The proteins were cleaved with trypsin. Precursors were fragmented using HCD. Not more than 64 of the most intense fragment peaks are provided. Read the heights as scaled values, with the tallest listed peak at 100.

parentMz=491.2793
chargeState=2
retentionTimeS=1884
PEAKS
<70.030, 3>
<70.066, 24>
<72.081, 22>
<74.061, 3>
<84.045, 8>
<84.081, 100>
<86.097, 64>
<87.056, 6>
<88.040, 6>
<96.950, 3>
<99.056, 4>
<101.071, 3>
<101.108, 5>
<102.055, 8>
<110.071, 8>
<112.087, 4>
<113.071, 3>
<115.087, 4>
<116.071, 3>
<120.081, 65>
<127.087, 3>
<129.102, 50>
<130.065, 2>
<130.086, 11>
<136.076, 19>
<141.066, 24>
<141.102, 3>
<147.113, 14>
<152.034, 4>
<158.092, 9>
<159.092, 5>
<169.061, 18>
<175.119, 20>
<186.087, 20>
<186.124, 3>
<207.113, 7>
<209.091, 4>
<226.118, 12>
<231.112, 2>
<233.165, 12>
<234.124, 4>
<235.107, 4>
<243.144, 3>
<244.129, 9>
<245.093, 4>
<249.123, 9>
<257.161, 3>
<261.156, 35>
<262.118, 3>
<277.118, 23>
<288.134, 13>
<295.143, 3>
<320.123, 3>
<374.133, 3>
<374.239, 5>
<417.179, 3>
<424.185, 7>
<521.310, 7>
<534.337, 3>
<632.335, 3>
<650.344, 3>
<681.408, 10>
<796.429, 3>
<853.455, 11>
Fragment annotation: 175.119 y_1 +R, 534.337 y_4 +FLV, 681.408 y_5 +F, 796.429 y_6 +D, 853.455 y_7 +G, 186.124 b_2 +KG, 158.092 y_1-NH3, 257.161 y_2-NH3, 101.108 a_1, 320.123 int(GDF), 72.081 imm V, 84.081 imm K-NH3, 86.097 imm L/I, 88.040 imm D, 112.087 imm R-NH3, 120.081 imm F
Likeliest peptide: KGDFFLVR 99%
Molecular formula: C47H72N12O11 | Theoretical neutral mass: 980.5444 Da | Mass error: -0.3 ppm | Cleavages seen: 5 of 7 | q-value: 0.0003 | Neutral mass: 980.544 Da | Stretches of unproven order: F5-V7